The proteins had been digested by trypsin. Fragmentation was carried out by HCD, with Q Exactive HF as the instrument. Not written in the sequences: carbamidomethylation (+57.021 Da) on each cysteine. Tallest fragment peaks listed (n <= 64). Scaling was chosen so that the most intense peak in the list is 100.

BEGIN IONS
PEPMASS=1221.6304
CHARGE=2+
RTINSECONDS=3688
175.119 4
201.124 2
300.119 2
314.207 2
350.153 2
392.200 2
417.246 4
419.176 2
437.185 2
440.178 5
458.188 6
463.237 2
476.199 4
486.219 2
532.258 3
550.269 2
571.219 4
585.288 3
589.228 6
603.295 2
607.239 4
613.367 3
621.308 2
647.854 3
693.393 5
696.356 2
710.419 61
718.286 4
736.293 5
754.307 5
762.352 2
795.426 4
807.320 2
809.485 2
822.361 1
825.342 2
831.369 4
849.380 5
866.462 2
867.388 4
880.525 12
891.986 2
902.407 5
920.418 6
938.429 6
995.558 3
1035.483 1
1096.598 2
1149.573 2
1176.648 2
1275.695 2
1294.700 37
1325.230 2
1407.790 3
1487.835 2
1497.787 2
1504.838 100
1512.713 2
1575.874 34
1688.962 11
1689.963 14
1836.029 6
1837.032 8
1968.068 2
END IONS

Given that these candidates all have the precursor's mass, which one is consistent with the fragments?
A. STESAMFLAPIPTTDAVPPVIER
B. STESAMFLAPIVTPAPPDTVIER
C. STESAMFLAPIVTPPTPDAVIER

Pick A, STESAMFLAPIPTTDAVPPVIER.

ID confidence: near certain, 99%
Explained peaks:
175.12,y1+
300.12,b3-H2O+
350.15,int AMF
392.20,int MFL
417.25,y3+
437.19,int SAMF
458.19,b5-H2O+
463.24,int AMFL
476.20,b5+
486.22,int PTTDA
585.29,int PTTDAV
589.23,b6-H2O+
607.24,b6+
613.37,y5+
647.85,y12++
693.39,y6-NH3+
710.42,y6+
736.29,b7-H2O+
754.31,b7+
809.49,y7+
849.38,b8-H2O+
867.39,b8+
880.53,y8+
920.42,b9-H2O+
938.43,b9+
995.56,y9+
1035.48,b10+
1096.60,y10+
1294.70,y12+
1407.79,y13+
1504.84,y14+
1575.87,y15+
1688.96,y16+
1689.96,y16+ isotope
1836.03,y17+
1837.03,y17+ isotope